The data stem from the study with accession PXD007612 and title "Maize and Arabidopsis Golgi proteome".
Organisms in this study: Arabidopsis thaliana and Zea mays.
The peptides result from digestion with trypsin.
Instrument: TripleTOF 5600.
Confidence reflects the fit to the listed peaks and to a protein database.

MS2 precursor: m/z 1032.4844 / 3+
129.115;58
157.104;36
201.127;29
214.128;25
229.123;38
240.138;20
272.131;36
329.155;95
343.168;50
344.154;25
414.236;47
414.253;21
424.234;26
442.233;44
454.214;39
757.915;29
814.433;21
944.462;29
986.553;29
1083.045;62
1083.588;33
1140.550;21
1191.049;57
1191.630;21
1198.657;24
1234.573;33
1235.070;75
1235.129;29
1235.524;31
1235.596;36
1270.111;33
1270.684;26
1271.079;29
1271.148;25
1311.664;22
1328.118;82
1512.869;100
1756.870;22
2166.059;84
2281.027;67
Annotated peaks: {"imm(R)": 129.115, "b2": 157.104, "b3": 214.128, "int(VGD)": 272.131, "b4": 329.155, "int(LND)": 343.168, "int(DID)": 344.154, "a5": 414.236, "b5-H2O": 424.234, "b5": 442.233, "y14(2+)": 814.433, "y16(2+)": 944.462, "y8": 986.553, "y18(2+)": 1083.045, "y9-H2O": 1083.588, "y19(2+)": 1140.550, "y20(2+)": 1191.049, "y21(2+)": 1234.573, "y21(2+) M+1": 1235.070, "y22(2+)": 1270.111, "y11-NH3": 1311.664, "y13": 1512.869, "y15": 1756.870}
Possible sequences:
- GVGDIDASTDYNMEDALLNDETRQPLSR - 90%
Chemical formula: C127H203N37O51S
Precursor error: +5.3 ppm
Share of listed intensity explained: 61%
Bonds covered: 14 of 27
Order not shown by the fragments: G1-V2, Y11-N12, A16-D20, E21-R28